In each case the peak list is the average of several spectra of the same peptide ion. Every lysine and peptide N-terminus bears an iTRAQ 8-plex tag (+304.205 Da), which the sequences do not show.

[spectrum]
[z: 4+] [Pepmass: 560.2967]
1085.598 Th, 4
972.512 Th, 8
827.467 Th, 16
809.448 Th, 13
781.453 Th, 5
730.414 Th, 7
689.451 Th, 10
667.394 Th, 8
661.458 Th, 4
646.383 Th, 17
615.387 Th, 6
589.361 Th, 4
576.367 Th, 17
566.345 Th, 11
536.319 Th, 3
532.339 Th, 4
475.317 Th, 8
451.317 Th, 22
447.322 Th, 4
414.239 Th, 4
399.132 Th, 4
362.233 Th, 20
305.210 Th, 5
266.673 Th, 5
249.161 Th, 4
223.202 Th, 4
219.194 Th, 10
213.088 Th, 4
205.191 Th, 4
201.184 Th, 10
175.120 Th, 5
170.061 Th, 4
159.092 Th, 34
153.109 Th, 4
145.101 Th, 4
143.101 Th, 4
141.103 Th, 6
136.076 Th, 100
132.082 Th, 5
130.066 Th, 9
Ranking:
#1 GLGGGYYLWNDATDK (confidence 99%)
Modifications: only the fixed ones; Theoretical neutral mass: 2237.1578 Da; Bonds covered: 11 of 14; Protein: MltA-interacting protein (mipA, P0A908); Protein positions: 63-77
Fragment ions:
- 136.076: immonium Y
- 159.092: immonium W
- 305.210: cleaved tag
- 362.233: b1
- 447.322: a2
- 451.317: y1
- 475.317: b2
- 532.339: b3
- 566.345: y2
- 589.361: b4
- 646.383: b5
- 667.394: y3
- 781.453: a6
- 809.448: b6
- 972.512: b7
- 1085.598: b8

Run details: Derived from Escherichia coli. Peptide fragmentation: HCD.